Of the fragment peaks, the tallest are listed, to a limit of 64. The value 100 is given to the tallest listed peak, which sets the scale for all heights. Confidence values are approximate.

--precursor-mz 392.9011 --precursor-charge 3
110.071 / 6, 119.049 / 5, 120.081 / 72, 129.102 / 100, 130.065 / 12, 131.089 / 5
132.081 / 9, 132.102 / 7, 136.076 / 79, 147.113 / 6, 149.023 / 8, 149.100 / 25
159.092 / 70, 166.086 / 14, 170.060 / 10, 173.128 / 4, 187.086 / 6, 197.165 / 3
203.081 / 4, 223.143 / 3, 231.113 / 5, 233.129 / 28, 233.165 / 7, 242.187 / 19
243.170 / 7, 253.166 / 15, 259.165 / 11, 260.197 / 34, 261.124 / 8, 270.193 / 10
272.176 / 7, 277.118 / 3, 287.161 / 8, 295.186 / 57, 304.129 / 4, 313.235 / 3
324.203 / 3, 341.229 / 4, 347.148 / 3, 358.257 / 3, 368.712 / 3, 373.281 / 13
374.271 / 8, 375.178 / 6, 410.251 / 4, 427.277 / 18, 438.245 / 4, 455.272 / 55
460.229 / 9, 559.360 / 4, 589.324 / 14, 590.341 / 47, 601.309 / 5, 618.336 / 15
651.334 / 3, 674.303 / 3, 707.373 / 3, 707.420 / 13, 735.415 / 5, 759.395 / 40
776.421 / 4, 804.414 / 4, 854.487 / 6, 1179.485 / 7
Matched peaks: imm. Y (136.08), imm. W (159.09), b4 (455.27), a5 (590.34), y2 (260.20), y2-H2O (242.19), a4 (427.28), b5 (618.34), b2-NH3 (253.17), y3 (373.28), b2 (270.19), y2-NH3 (243.17), y1 (132.10), b5-NH3 (601.31), a6 (776.42), b3 (341.23), y4 (559.36), b4-NH3 (438.25), b6 (804.41), a3 (313.24), b3-NH3 (324.20)
Candidate peptides:
1. IRANYWLKL (prob. 99%)
Molecular formula: C57H89N15O12 | Bonds covered: 7 of 8 | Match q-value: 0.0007 | Protein: Peptidyl-prolyl cis-trans isomerase FKBP11 (FKBP11, Q9NYL4) | Location: 144-152 | Protein's organism: Homo sapiens | Observed mass: 1175.681 Da

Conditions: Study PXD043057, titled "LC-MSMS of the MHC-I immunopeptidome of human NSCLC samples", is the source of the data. The specimen is from Homo sapiens. Experimental condition: material: lung tumor tissue; clinical group: non-small cell lung carcinoma; extract: MHC class I immunoprecipitation (W6/32), eluted peptides. The peptides were measured without protease digestion. Instrument: orbitrap.